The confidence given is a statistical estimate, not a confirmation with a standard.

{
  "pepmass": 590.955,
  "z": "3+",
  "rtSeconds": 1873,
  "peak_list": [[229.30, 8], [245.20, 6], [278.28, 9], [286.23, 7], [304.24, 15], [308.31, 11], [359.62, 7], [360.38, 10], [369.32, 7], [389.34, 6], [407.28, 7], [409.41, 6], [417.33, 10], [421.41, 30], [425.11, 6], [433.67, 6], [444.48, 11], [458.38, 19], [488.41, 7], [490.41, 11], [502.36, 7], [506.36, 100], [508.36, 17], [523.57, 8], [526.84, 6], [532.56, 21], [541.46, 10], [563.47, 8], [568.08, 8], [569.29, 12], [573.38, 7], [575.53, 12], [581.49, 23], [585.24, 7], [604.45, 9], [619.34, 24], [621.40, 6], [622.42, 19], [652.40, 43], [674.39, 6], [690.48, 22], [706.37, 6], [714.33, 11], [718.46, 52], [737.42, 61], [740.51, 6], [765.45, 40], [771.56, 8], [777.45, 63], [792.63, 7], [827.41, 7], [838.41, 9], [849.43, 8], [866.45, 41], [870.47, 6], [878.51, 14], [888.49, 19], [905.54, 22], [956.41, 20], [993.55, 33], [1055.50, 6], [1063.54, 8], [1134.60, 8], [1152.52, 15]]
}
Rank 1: HGILSNDEQSAIPMMK 99%
Modifications: none; Elemental formula: C74H123N21O25S2; Monoisotopic mass: 1769.8440 Da; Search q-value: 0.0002; Precursor neutral mass: 1769.843 Da
Fragment matches: y2 at 278.28, b3 at 308.31, b7++ at 369.32, y7++ at 389.34, b4 at 421.41, y8-H2O++ at 444.48, b5-H2O at 490.41, y4 at 506.36, b5 at 508.36, b10++ at 541.46, y10++ at 575.53, b6-H2O at 604.45, y5 at 619.34, b6 at 622.42, y6 at 690.48, b7 at 737.42, y7 at 777.45, b8-NH3 at 849.43, b8 at 866.45, y8-NH3 at 888.49, y8 at 905.54, b10-H2O at 1063.54, b11-H2O at 1134.60, b11 at 1152.52

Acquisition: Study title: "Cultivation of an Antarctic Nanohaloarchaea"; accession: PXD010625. Sample details: run type: fraction series; organism: Candidatus Nanohaloarchaeum antarcticus with Halorubrum lacusprofundi (enrichment co-culture); material: cells (whole cell protein extract); extract: SDS-PAGE gel slice, in-gel trypsin digest; fraction: gel slice below 52 kDa. Digestion protease: trypsin. The peptides were measured on Orbitrap Fusion Lumos. Fragment masses are of low resolution, good to about 0.5 m/z.